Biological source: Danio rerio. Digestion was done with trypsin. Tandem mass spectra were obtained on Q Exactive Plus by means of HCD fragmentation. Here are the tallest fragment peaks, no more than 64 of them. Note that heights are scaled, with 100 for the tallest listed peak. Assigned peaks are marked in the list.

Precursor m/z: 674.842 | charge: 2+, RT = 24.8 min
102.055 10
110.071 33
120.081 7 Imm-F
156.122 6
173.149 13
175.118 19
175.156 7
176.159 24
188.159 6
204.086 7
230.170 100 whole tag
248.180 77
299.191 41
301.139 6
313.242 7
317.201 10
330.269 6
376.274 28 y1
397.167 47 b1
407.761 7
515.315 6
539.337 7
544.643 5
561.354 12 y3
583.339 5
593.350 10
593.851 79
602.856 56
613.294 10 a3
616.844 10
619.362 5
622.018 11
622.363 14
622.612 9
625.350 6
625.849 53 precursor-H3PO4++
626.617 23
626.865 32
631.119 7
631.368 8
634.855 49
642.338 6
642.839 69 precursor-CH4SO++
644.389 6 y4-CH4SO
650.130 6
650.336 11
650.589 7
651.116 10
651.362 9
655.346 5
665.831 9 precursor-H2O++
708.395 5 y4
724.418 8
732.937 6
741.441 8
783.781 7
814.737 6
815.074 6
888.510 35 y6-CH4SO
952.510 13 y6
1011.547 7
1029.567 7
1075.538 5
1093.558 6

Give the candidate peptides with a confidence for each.
1. [TMT6plex]-S[Phospho]PFM[Oxidation]GQK[TMT6plex]	99%

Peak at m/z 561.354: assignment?
m/z 561.354 is labelled y3, which refers to the last 3 residues (GQK), charge 1+.

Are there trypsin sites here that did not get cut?
No, none.

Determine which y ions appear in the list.
y1, y3, y4 and y6.

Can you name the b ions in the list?
b1.